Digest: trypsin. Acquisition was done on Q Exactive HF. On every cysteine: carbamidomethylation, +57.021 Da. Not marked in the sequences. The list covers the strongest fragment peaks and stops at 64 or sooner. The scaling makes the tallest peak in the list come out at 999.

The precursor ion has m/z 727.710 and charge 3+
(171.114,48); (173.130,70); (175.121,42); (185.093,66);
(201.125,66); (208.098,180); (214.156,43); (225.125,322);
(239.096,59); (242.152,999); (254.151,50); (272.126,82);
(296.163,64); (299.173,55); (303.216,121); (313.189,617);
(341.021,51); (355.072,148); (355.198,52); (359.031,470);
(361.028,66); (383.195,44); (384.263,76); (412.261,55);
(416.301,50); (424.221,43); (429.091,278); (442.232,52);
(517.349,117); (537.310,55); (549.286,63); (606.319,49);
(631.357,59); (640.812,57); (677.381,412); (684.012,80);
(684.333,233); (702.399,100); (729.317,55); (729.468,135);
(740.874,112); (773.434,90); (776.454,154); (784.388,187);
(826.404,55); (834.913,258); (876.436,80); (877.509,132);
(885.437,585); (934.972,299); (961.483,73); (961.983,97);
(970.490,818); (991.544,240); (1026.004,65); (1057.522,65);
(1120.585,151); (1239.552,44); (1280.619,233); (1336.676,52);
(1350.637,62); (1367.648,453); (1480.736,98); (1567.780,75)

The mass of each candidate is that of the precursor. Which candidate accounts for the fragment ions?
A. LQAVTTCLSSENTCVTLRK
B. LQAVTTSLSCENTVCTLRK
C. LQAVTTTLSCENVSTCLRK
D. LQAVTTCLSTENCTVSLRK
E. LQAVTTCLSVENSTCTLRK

Answer: B, LQAVTTSLSCENTVCTLRK. Matched b and y ions by option: 16 for A, 22 for B, 12 for C, 11 for D and 13 for E.

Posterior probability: 99%
Ion assignments: 303.216 -> y2, 416.301 -> y3, 517.349 -> y4, 677.381 -> y5, 776.454 -> y6, 991.544 -> y8, 1120.585 -> y9, 1280.619 -> y10, 640.812 -> y10^2, 1367.648 -> y11, 684.333 -> y11^2, 1480.736 -> y12, 740.874 -> y12^2, 1567.780 -> y13, 784.388 -> y13^2, 834.913 -> y14^2, 885.437 -> y15^2, 934.972 -> y16^2, 970.490 -> y17^2, 242.152 -> b2, 313.189 -> b3, 412.261 -> b4, 1350.637 -> y11-NH3, 826.404 -> y14-NH3^2, 876.436 -> y15-H2O^2, 961.483 -> y17-H2O^2, 961.983 -> y17-NH3^2, 1026.004 -> y18-NH3^2, 225.125 -> b2-NH3, 296.163 -> b3-NH3, 214.156 -> a2, 384.263 -> a4, 171.114 -> internal AV, 173.130 -> internal VT-CO, 201.125 -> internal VT, 299.173 -> internal QAV